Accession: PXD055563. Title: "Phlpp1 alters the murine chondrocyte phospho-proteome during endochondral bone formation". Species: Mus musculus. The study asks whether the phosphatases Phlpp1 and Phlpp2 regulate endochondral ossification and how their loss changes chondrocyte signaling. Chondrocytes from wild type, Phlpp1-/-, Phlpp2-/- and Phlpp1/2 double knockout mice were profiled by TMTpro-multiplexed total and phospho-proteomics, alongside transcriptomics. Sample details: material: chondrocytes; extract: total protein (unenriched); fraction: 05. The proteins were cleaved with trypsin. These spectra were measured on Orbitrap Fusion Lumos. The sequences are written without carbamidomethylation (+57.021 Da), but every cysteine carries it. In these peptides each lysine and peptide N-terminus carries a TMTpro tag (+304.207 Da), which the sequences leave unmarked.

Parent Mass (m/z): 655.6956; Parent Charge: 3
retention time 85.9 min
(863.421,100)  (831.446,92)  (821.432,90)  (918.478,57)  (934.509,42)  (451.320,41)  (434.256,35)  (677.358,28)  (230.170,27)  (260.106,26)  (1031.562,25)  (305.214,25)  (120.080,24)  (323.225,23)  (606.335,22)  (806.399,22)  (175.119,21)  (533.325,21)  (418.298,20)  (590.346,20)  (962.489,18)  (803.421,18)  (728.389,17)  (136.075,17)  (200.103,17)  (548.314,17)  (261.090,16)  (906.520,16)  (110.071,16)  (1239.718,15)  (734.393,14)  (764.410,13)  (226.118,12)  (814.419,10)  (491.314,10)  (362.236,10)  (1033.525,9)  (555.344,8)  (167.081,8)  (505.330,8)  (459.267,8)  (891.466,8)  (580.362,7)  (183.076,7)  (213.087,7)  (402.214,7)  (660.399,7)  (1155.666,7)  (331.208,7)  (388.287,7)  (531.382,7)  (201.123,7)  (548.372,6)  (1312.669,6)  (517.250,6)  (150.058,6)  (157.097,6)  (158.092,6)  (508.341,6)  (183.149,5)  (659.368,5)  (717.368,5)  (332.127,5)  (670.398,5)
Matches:
#1 EVGSSGLLSPQFQGVR (0.99)
Calculated monoisotopic mass: 1964.0652 Da
Precursor error: -0.1 ppm
Organism: Mus musculus
Neutral mass: 1964.065 Da
Stretches of unproven order: G14-V15
Fragment assignments:
175.119	y1
331.208	y3
459.267	y4
606.335	y5
734.393	y6
831.446	y7
918.478	y8
1031.562	y9
434.256	b1
533.325	b2
590.346	b3
764.410	b5
821.432	b6
934.509	b7
158.092	y1-NH3
717.368	y6-NH3
814.419	y7-NH3
659.368	b4-H2O
803.421	b6-H2O
505.330	a2
906.520	a7
157.097	internal VG
201.123	internal LS
226.118	internal PQ
120.080	immonium F
305.214	intact tag